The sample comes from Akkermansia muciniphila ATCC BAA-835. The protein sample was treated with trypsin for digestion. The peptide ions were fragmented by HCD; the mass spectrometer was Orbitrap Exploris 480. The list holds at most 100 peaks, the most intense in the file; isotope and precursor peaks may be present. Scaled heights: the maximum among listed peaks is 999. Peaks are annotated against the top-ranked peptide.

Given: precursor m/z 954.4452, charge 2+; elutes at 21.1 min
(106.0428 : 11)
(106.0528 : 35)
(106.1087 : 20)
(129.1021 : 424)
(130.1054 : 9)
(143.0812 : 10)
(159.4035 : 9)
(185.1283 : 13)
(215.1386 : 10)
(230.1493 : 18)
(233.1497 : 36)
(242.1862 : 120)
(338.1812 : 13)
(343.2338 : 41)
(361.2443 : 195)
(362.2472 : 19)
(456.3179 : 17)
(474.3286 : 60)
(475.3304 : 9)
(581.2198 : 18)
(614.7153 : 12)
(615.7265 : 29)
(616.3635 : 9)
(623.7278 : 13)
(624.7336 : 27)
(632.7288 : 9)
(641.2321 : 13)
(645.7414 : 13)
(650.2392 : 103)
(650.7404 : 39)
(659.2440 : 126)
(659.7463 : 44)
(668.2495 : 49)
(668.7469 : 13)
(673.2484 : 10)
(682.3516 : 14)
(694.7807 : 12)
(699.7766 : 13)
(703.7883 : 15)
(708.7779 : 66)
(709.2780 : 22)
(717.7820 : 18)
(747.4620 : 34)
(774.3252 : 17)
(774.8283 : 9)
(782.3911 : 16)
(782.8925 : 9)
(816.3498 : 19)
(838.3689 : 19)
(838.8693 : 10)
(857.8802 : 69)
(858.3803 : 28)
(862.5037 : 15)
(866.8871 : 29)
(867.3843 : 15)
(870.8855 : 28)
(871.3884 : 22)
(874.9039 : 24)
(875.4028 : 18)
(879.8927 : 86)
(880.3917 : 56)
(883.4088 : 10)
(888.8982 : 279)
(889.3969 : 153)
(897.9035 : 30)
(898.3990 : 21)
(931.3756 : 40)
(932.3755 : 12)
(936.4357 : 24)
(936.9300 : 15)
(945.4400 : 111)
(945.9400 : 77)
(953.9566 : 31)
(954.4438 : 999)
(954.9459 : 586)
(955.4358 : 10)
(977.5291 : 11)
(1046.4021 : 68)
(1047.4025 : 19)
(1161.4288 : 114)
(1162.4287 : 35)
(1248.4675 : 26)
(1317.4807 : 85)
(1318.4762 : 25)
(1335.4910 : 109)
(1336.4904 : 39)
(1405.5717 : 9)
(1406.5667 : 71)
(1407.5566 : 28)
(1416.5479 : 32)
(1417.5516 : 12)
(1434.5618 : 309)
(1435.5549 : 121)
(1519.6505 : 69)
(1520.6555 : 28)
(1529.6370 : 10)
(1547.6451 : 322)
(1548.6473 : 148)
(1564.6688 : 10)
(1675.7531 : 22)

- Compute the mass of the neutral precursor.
  It is 1906.876 Da, since (m/z − 1.00728) × 2 gives that value.

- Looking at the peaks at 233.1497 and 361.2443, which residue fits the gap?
  The gap equals 128.0946 and corresponds to lysine (K), which has a residue mass of 128.0950.

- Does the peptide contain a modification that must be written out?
  Nope.

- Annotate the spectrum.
  233.1497 [y2] | 361.2443 [y3] | 474.3286 [y4] | 747.4620 [y7] | 883.4088 [y16++] | 143.0812 [b2] | 816.3498 [b8] | 931.3756 [b9] | 1046.4021 [b10] | 1161.4288 [b11] | 581.2198 [b11++] | 1248.4675 [b12] | 624.7336 [b12++] | 1335.4910 [b13] | 668.2495 [b13++] | 1434.5618 [b14] | 717.7820 [b14++] | 1547.6451 [b15] | 774.3252 [b15++] | 1675.7531 [b16] | 838.3689 [b16++] | 888.8982 [b17++] | 215.1386 [y2-H2O] | 343.2338 [y3-H2O] | 456.3179 [y4-H2O] | 874.9039 [y16-NH3++] | 615.7265 [b12-H2O++] | 1317.4807 [b13-H2O] | 659.2440 [b13-H2O++] | 1416.5479 [b14-H2O] | 708.7779 [b14-H2O++] | 1529.6370 [b15-H2O] | 879.8927 [b17-H2O++] | 1406.5667 [a14] | 1519.6505 [a15] | 945.4400 [precursor-H2O++] | 954.4438 [precursor++] | 230.1493 [KT internal] | 242.1862 [IK internal] | 362.2472 [y3 iso1] | 475.3304 [y4 iso1] | 659.7463 [b13-H2O++ iso1] | 668.7469 [b13++ iso1] | 709.2780 [b14-H2O++ iso1] | 774.8283 [b15++ iso1] | 838.8693 [b16++ iso1] | 875.4028 [y16-NH3++ iso1] | 880.3917 [b17-H2O++ iso1] | 889.3969 [b17++ iso1] | 932.3755 [b9 iso1] | 945.9400 [precursor-H2O++ iso1] | 954.9459 [precursor++ iso1] | 1047.4025 [b10 iso1] | 1162.4287 [b11 iso1] | 1318.4762 [b13-H2O iso1] | 1336.4904 [b13 iso1] | 1417.5516 [b14-H2O iso1] | 1435.5549 [b14 iso1] | 1520.6555 [a15 iso1] | 1548.6473 [b15 iso1]

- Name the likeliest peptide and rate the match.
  {"AASAEDRDDDDSSVIKTI": 0.99}

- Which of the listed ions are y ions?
  y2, y3, y4, y7 and y16.

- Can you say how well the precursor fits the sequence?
  The calculated m/z comes out at 954.4451, for an error of +0.1 ppm.

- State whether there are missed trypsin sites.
  The chain stayed uncut after R7 and K16, which makes 2.

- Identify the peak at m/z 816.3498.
  That peak, m/z 816.3498, is b8: the first 8 residues (AASAEDRD), charge 1+.